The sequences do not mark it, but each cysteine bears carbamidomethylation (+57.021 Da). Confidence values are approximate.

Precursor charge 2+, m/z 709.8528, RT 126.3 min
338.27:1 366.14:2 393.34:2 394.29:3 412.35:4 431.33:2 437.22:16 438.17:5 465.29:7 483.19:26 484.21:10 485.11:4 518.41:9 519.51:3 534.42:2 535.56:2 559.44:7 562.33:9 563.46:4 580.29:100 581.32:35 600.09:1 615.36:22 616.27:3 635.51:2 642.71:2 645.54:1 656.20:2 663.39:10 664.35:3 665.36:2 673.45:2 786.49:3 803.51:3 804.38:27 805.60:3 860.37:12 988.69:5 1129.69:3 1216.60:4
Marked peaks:
m/z 518.41: y5
m/z 615.36: y6
m/z 803.51: y8
m/z 860.37: y9
m/z 431.33: b4
m/z 559.44: b6
m/z 673.45: b8
m/z 804.38: b9
m/z 1129.69: b12
m/z 1216.60: b13
m/z 786.49: b9-H2O
m/z 519.51: y5 iso1
Match: VSPFGAGGMPDLSAL
Assignment confidence: confident
Chemical formula: C63H99N15O20S | Monoisotopic mass: 1417.6912 Da | Explained intensity: 27% | Cleavages seen: 8 of 14 | Source protein: Protein wos2 (wos2, Q11118) | Residues: 129-143 | Residues whose order the peaks leave open: V1-F4, G5-A6, D11-L12, A14-L15

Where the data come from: The sample under study is from Schizosaccharomyces pombe OY26. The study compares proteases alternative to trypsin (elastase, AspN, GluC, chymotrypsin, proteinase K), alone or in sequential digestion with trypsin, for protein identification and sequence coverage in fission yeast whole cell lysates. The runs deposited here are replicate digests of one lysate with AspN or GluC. Recorded for this sample: strain: oy26; material: whole cell lysate; extract: in-gel digest with GluC. Digest: Glu-C. Instrument and fragmentation method: LTQ Orbitrap Elite, CID. Fragment tolerance: 0.5 m/z.